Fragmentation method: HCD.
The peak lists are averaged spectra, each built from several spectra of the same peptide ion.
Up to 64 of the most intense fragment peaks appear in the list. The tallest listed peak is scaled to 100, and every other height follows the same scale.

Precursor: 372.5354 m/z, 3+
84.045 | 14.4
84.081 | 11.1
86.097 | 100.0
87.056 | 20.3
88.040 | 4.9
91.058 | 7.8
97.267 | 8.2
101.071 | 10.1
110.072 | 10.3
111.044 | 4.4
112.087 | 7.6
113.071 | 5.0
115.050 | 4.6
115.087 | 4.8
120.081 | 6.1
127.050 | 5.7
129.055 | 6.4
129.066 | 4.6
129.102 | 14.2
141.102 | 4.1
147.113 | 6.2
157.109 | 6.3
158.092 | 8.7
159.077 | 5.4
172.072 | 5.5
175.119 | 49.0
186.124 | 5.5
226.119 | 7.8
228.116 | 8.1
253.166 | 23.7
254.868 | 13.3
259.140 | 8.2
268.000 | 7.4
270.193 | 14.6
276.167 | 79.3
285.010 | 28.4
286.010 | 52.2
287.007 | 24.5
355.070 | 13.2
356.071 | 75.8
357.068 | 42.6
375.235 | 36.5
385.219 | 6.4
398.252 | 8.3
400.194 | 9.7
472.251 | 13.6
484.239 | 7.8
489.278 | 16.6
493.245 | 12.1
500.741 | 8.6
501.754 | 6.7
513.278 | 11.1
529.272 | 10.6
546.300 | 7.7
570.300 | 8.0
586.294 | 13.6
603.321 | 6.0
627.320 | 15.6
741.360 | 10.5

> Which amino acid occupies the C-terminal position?
R = arginine.

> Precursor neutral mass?
1114.584 Da, the result of (m/z minus 1.00728) times 3.

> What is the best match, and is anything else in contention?
IRQN(deam)GGNVTR
Confidence: 0.99

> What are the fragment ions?
84.045 imm. Q-NH3, 86.097 imm. L/I, 87.056 imm. N, 101.071 imm. Q, 112.087 imm. R-NH3, 115.050 int GG, 157.109 y1-H2O, 158.092 y1-NH3, 172.072 int GN, 175.119 y1, 253.166 b2-NH3, 259.140 y2-NH3, 270.193 b2, 276.167 y2, 375.235 y3, 398.252 b3, 400.194 int RQN(deam), 472.251 y4-NH3, 489.278 y4, 493.245 y9-NH3++, 501.754 y9++, 513.278 b4, 529.272 y5-NH3, 546.300 y5, 570.300 b5, 586.294 y6-NH3, 603.321 y6, 627.320 b6, 741.360 b7